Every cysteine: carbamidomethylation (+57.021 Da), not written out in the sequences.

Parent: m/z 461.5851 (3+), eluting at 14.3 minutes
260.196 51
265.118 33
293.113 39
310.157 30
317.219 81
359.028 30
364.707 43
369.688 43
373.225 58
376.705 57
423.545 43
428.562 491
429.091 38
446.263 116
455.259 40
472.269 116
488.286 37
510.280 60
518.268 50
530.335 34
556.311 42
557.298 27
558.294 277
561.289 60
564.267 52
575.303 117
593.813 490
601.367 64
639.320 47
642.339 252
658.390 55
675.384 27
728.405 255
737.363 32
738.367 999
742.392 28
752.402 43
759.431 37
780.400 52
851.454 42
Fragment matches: 428.562 (y12^3+), 472.269 (y8^2+), 558.294 (y10^2+), 593.813 (y11^2+), 642.339 (y12^2+), 742.392 (y6-NH3)
Peptide candidates:
* VPAGDALAVERER (prob. 90%)
Chemical formula: C58H99N19O20 | Theoretical neutral mass: 1381.7314 Da | Precursor mass error: +1.5 ppm | Intensity explained: 37% | Cleavages seen: 4 of 12 | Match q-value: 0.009 | From protein: Methylenetetrahydrofolate--tRNA-(uracil-5-)-methyltransferase TrmFO (trmFO, Q9S449) | Position in protein: 91-103 | Observed mass: 1381.733 Da | Order not fixed by the main ion series: G4-D5, A6-R13
Probable second peptide in the scan: AIYEEGLK [z=2] - 260.196 (y2), 317.219 (y3), 446.263 (y4), 575.303 (y5), 738.367 (y6), 851.454 (y7)

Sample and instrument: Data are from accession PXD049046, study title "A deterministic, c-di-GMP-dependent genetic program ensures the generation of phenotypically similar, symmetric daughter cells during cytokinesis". Organism(s): Myxococcus xanthus. The proteins were cleaved with trypsin. Instrument: Orbitrap Exploris 480, HCD.